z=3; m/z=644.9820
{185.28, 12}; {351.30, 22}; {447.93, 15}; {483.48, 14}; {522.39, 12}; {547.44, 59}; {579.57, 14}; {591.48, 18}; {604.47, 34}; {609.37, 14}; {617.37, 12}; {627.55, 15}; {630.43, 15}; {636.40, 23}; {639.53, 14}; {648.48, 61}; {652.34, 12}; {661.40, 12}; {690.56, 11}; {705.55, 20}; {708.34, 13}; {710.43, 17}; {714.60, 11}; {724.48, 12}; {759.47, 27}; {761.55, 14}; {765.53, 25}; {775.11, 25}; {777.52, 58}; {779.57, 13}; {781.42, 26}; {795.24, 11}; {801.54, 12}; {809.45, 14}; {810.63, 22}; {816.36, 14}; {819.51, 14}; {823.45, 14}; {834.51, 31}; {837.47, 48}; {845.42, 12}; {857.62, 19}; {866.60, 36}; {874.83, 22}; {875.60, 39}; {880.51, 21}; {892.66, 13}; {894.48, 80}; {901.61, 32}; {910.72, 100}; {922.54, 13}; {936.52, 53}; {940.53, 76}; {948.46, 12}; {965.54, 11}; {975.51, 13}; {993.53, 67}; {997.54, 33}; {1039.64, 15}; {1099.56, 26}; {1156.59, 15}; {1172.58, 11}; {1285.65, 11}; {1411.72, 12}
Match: IAEAHGEE[+57.0215]VYETPVGFK
Reliability: 0.45
Other possibilities: IAEAH[+57.0215]GEEVYETPVGFK [0.15]; IAEAHGE[+57.0215]EVYETPVGFK [0.15]
These differ only in where the modification sits.
Annotated peaks under the best match: 910.72 y16²⁺, 894.48 b8, 940.53 y8, 993.53 b9, 648.48 y6, 547.44 y5, 777.52 y7, 604.47 y10-H2O²⁺, 901.61 y16-H2O²⁺, 759.47 y7-H2O, 775.11 y13²⁺, 810.63 y14²⁺, 351.30 y3, 1156.59 b10, 1039.64 y9, 630.43 y6-H2O, 447.93 b8²⁺, 975.51 b9-H2O, 922.54 y8-H2O, 708.34 b7, 185.28 b2, 801.54 y14-H2O²⁺, 1411.72 y12, 522.39 b5, 1285.65 b11

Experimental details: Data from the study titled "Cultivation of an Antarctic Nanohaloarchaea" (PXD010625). Sample details: run type: fraction series; organism: Candidatus Nanohaloarchaeum antarcticus with Halorubrum lacusprofundi (enrichment co-culture); material: cells (whole cell protein extract); extract: SDS-PAGE gel slice, in-gel trypsin digest; fraction: gel slice 52-95 kDa. Protease used: trypsin. These spectra were measured on Orbitrap Fusion Lumos. The fragment scans are low resolution (about ±0.5 m/z).